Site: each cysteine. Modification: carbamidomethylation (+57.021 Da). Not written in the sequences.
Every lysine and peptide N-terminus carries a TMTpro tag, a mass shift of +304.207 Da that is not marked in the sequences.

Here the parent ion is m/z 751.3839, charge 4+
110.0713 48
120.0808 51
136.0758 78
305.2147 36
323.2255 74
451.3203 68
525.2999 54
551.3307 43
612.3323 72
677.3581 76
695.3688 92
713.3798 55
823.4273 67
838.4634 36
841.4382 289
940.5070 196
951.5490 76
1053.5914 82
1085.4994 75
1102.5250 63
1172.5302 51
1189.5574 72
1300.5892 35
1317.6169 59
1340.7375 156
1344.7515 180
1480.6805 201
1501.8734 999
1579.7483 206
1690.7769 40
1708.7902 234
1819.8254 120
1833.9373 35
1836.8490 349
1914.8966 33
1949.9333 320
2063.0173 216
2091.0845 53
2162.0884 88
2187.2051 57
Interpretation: GYSTQVLLQEVYQSPCTMGQRPR 0.99
Mods: only the fixed ones
Molecular formula: C123[13C]7H209N35[15N]2O40S2
Error: -0.3 ppm
Share of listed intensity explained: 61%
Order taken from the database: G1-Y2, P15-R23
What each peak is: 136.0758 imm Y | 305.2147 cleaved tag | 525.2999 b2 | 612.3323 b3 | 695.3688 b4-H2O | 713.3798 b4 | 823.4273 b5-H2O | 841.4382 b5 | 940.5070 b6 | 1053.5914 b7 | 1085.4994 y9-NH3 | 1102.5250 y9 | 1172.5302 y10-NH3 | 1189.5574 y10 | 1300.5892 y11-NH3 | 1317.6169 y11 | 1480.6805 y12 | 1579.7483 y13 | 1690.7769 y14-H2O | 1708.7902 y14 | 1819.8254 y15-NH3 | 1836.8490 y15 | 1949.9333 y16 | 2063.0173 y17 | 2162.0884 y18

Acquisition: Organism of origin: Rattus norvegicus. The sample: material: hippocampus; time: aged (70 weeks old at start); tmt mix: ethanol gavage and water gavage rats; fraction: 8. Enzymatic digestion was performed using trypsin. Instrument = Q Exactive HF.